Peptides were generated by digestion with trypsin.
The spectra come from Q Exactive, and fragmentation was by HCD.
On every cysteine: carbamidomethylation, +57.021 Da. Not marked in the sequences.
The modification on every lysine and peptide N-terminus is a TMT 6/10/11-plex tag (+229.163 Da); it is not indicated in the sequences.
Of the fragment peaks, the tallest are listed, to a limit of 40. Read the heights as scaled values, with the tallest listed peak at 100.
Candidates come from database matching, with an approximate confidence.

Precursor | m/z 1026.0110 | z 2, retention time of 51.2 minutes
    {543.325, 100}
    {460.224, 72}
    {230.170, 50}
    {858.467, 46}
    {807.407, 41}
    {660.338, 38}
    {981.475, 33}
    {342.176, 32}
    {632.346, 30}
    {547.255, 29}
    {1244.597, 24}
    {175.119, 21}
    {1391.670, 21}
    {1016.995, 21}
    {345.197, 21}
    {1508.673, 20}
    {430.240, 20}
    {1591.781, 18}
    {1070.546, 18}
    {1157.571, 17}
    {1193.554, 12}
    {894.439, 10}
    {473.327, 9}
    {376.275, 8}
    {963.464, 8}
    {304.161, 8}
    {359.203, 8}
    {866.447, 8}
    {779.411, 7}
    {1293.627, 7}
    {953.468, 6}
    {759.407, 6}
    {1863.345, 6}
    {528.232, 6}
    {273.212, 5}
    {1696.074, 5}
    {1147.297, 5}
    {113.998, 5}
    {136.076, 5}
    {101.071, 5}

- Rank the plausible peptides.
  DDSLFSSPDVTDIAPSR [almost certain]

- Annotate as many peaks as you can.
  175.119 y1; 230.170 intact tag; 342.176 y3-NH3; 345.197 b1; 359.203 y3; 430.240 y4; 460.224 b2; 528.232 int. PDVTD; 543.325 y5; 547.255 b3; 632.346 a4; 660.338 b4; 759.407 y7; 779.411 a5; 807.407 b5; 858.467 y8; 866.447 a6; 894.439 b6; 963.464 b7-H2O; 981.475 b7; 1016.995 p-H2O^2+; 1070.546 y10; 1157.571 y11; 1193.554 b9; 1244.597 y12; 1391.670 y13; 1591.781 y15

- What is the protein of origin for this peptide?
  DNA repair protein XRCC4 (Xrcc4, A0A8I5Y5Z6), residues 264 to 280.